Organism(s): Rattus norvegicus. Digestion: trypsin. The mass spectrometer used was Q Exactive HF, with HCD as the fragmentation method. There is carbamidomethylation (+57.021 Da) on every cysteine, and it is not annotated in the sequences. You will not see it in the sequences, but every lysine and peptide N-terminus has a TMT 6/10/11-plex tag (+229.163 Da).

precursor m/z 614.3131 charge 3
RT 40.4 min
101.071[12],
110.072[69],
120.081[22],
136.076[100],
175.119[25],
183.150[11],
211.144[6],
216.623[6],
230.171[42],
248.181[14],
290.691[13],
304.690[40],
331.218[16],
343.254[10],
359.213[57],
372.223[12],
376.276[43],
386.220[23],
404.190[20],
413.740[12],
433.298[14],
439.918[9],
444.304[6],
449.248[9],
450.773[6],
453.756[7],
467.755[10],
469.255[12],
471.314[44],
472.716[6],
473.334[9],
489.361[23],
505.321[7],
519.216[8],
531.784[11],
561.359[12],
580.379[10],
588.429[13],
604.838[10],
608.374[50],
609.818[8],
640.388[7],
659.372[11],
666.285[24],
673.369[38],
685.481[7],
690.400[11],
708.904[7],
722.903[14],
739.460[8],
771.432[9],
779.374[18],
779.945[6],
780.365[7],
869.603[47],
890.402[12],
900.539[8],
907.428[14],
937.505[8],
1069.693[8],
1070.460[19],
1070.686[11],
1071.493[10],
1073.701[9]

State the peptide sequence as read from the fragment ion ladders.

The precursor's neutral mass is 1839.917 Da, given m/z 614.3131 and charge 3+.

y fragments, read from the C-terminus, starting with one water and one proton (19.018):
y1 175.119: +156.101 = R
y3 404.190: +229.071 = a gap that may be D + N (this step gives no order)
y4 519.216: +115.026 = D
y5 666.285: +147.069 = F
y6 779.374: +113.089 = L/I
y7 907.428: +128.054 = Q
How far from the last y ion to MH+? 933.50 = a stretch that the mass alone does not identify

b series, read from the N-terminus, starting from a proton (1.007):
b1 343.254: +342.247 = L/I with the terminal +229.16
b2 471.314: +128.060 = Q
b3 608.374: +137.060 = H
b4 771.432: +163.058 = Y

From b 771.432, y 907.428 and the neutral mass: 163.07 = Y

Reading, N- to C-terminus: LQHYYQLFD<gap 229.071>R (unresolved stretches are given as masses). Read L as L or I.

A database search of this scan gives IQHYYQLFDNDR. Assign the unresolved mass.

229.071 = ND (calculated 229.070)
The peptide's calculated mass is 1839.911 Da.

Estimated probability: 99%
Assignments: y1 175.119; y3 404.190; y4 519.216; y5 666.285; y6 779.374; y7 907.428; b1 343.254; b2 471.314; b3 608.374; b3++ 304.690; b4 771.432; b4++ 386.220; b5++ 467.755; b6++ 531.784; y7-NH3 890.402; a3 580.379; immonium Q 101.071; immonium H 110.072; immonium F 120.081; immonium Y 136.076; intact tag 230.171